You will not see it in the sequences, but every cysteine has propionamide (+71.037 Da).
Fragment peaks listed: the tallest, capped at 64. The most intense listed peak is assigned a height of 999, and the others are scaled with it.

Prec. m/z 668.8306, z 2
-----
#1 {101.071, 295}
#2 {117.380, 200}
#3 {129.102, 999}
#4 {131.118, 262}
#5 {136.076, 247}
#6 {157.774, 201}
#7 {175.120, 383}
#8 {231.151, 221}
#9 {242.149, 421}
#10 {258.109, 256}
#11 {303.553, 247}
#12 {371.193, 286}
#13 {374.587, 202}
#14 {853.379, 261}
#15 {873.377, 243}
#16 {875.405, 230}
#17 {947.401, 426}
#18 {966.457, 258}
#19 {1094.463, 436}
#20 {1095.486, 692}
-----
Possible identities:
- IQELTAM[Oxidation]EETR | probable
Calculated mass: 1335.6340 Da; Precursor mass error: +9.4 ppm; Explained intensity: 38%; Bond coverage: 4 of 10; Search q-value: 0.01; Protein match: Pleckstrin homology like domain family B member 2 (PHLDB2, A0A3Q1MN56); Position in protein: 611-621; Taxon: Bos taurus; Observed mass: 1335.647 Da
Ion assignments: 175.120 [y1], 853.379 [y7], 966.457 [y8], 1095.486 [y9], 242.149 [b2], 371.193 [b3], 101.071 [imm Q]

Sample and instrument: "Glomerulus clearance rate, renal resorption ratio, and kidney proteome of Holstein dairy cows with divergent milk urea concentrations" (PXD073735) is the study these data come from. Sample origin: Bos taurus. Experimental condition: strain: German Holstein; material: kidney cortex and medulla; medium: total mixed ration, 15% crude protein. Proteins were cut into peptides with trypsin. Measured on Q Exactive HF.